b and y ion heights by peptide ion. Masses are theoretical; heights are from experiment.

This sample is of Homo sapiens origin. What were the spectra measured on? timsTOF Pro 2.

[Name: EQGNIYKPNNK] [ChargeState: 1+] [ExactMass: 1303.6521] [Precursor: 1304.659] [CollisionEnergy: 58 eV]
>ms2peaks
258.108|709 = b_2,375.199|304 = y_3,429.173|671 = b_4,472.251|975 = y_4,542.257|1000 = b_5,
600.346|266 = y_5,705.320|633 = b_6,763.410|671 = y_6,833.415|316 = b_7,990.537|266 = y_8,
1044.511|532 = b_9,1047.558|127 = y_9,1158.554|127 = b_10,1175.617|835 = y_10

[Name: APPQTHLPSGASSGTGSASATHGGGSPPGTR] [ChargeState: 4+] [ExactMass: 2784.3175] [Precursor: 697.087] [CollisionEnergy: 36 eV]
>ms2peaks
430.241|112 = y_4,461.728|641 = y_10²⁺,493.756|966 = b_10²⁺,527.294|1000 = y_5,529.275|573 = b_11²⁺,
572.791|551 = b_12²⁺,591.286|427 = y_13²⁺,614.326|281 = y_6,626.805|449 = y_14²⁺,632.315|865 = b_6,
670.321|753 = y_15²⁺,671.347|124 = y_7,698.832|798 = y_16²⁺,728.369|438 = y_8,745.399|596 = b_7,
749.356|360 = y_17²⁺,777.866|247 = y_18²⁺,785.390|506 = y_9,821.382|472 = y_19²⁺,864.898|775 = y_20²⁺,
922.449|697 = y_10,972.444|292 = y_23²⁺,986.505|764 = b_10,1020.970|551 = y_24²⁺,1023.497|124 = y_11,
1057.542|292 = b_11,1094.534|371 = y_12,1181.566|236 = y_13,1252.603|540 = y_14,1339.635|393 = y_15,
1497.704|124 = y_17,1554.726|112 = y_18

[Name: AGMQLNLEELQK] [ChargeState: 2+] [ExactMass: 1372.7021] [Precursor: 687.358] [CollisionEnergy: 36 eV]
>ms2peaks
260.106|733 = b_3,275.171|581 = y_2,388.165|209 = b_4,388.255|448 = y_3,501.249|95 = b_5,
517.298|791 = y_4,615.292|390 = b_6,646.341|248 = y_5,728.376|505 = b_7,759.425|486 = y_6,
857.419|409 = b_8,873.468|457 = y_7,986.461|105 = b_9,986.552|1000 = y_8,1114.610|409 = y_9

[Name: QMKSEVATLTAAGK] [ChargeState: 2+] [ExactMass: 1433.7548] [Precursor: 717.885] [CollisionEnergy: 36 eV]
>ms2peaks
260.106|81 = b_2,275.171|266 = y_3,346.208|427 = y_4,388.201|524 = b_3,447.256|460 = y_5,
475.233|355 = b_4,560.340|476 = y_6,604.276|81 = b_5,661.388|282 = y_7,703.344|177 = b_6,
732.425|210 = y_8,774.381|258 = b_7,831.493|194 = y_9,960.536|323 = y_10,1047.568|363 = y_11,
1175.663|1000 = y_12

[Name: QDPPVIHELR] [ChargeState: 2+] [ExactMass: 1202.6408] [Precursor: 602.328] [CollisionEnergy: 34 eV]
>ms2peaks
244.093|330 = b_2,288.203|1000 = y_2,417.246|330 = y_3,554.305|1000 = y_4,667.389|330 = y_5,
766.457|846 = y_6,863.510|945 = y_7,960.562|692 = y_8

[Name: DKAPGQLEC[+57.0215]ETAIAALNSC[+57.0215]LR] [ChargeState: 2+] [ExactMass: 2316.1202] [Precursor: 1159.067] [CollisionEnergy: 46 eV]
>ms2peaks
535.266|737 = y_4,597.299|350 = b_6,710.383|1000 = b_7,762.393|275 = y_6,904.467|175 = y_8,
1017.551|125 = y_9,1088.588|275 = y_10,1189.636|125 = y_11